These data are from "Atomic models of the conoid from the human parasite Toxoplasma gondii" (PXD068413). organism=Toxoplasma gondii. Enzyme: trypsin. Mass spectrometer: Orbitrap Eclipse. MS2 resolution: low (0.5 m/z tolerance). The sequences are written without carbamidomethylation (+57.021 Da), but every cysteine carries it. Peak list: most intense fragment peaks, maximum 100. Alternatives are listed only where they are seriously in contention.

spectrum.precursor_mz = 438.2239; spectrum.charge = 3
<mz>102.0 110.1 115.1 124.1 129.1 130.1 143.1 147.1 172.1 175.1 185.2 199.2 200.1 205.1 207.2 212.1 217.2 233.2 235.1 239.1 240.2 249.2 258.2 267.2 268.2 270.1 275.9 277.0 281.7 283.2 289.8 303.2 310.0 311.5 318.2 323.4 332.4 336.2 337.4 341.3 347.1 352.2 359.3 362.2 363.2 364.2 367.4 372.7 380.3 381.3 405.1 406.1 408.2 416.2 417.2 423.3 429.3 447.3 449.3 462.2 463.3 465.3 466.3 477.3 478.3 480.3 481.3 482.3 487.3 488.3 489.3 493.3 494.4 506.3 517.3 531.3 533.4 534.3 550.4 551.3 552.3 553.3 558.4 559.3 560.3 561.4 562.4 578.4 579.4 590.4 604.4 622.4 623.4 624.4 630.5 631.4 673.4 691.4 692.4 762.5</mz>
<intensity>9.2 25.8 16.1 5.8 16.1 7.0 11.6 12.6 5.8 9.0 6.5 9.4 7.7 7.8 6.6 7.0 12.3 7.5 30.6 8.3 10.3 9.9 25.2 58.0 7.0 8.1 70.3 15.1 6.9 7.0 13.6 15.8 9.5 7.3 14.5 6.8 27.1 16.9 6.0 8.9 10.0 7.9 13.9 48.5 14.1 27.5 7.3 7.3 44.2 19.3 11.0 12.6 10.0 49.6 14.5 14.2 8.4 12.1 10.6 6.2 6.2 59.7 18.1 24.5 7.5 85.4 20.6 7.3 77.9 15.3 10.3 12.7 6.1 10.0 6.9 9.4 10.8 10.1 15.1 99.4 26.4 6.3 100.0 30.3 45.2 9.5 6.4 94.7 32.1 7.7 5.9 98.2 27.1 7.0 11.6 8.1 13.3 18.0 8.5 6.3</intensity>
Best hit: TPHELIAAGM[Oxidation]EK
Posterior probability: 0.99
Molecular formula: C56H93N15O19S
Theoretical neutral mass: 1311.6493 Da
Neutral mass: 1311.650 Da
Residues the ladder does not order: T1-P2, M10-E11
Fragment assignments:
- 551.3: y5
- 622.4: y6
- 578.4: b5
- 480.3: y4
- 465.3: b4
- 560.3: b5-H2O
- 579.4: b5 M+1
- 623.4: y6 M+1
- 552.3: y5 M+1
- 110.1: imm. H
- 258.2: y2-H2O
- 481.3: y4 M+1
- 466.3: b4 M+1
- 691.4: b6
- 336.2: b3
- 129.1: y1-H2O
- 318.2: b3-H2O
- 423.3: y3
- 289.8: b5++
- 673.4: b6-H2O
- 147.1: y1
- 561.4: b5-H2O M+1
- 199.2: b2
- 692.4: b6 M+1
- 233.2: b4++
- 762.5: b7
- 462.2: y4-H2O
- 604.4: y6-H2O